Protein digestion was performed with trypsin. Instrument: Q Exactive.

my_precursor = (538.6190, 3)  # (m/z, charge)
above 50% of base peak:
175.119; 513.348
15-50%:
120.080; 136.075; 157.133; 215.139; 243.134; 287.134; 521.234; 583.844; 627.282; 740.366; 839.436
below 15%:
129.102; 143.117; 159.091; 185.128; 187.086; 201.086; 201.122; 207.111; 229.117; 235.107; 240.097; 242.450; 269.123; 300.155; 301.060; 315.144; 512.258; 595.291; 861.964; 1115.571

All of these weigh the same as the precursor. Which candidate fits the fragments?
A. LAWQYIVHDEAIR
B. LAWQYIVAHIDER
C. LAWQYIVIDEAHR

C - LAWQYIVIDEAHR. Per candidate, the matched b and y ions number 5 for A, 5 for B and 7 for C.

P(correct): 0.99
Peak assignments: [(136.075, "immonium Y"), (157.133, "a2"), (159.091, "immonium W"), (175.119, "y1"), (185.128, "b2"), (201.086, "int(EA)"), (201.122, "int(ID-CO)"), (229.117, "int(ID)"), (315.144, "int(WQ)"), (512.258, "y4"), (627.282, "y5"), (740.366, "y6"), (839.436, "y7"), (1115.571, "y9")]